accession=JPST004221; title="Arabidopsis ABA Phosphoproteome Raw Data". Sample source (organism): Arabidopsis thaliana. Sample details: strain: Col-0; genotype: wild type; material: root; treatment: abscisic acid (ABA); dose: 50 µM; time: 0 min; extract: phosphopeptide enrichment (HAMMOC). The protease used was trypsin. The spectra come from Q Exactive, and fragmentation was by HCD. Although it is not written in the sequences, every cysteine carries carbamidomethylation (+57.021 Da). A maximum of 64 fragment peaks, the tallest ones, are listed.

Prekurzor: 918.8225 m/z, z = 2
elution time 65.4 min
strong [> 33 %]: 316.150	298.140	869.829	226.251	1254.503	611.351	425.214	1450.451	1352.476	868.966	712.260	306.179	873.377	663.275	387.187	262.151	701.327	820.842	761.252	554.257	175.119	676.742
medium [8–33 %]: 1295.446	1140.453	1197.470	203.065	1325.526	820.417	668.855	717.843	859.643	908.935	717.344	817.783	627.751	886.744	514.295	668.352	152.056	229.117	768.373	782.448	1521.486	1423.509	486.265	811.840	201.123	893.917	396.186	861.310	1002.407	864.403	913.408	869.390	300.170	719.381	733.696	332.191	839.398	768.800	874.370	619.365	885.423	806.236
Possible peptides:
1) DSLAGGS(ph)S(ph)EGDFEYSR - 0.99
PTMs: phosphorylation on S7 and phosphorylation on S8
Chemical formula: C69H103N19O36P2
Calculated monoisotopic mass: 1835.6288 Da
Precursor error: +0.9 ppm
Explained intensity: 50%
Residues whose order the peaks leave open: G5-S8, G10-D11
Fragment annotation:
175.12	y1
201.12	internal-SL
203.07	b2
262.15	y2
298.14	b3-H2O
316.15	b3
387.19	b4
425.21	y3
554.26	y4
676.74	y12-H3PO4²⁺
701.33	y5
712.26	y13-H3PO4²⁺
761.25	y13²⁺
768.80	y14-H3PO4²⁺
817.78	y14²⁺
861.31	y15²⁺
869.83	parent-H3PO4²⁺
873.38	y7
1002.41	y8
1295.45	y11-H3PO4
1352.48	y12-H3PO4
1423.51	y13-H3PO4
1450.45	y12
1521.49	y13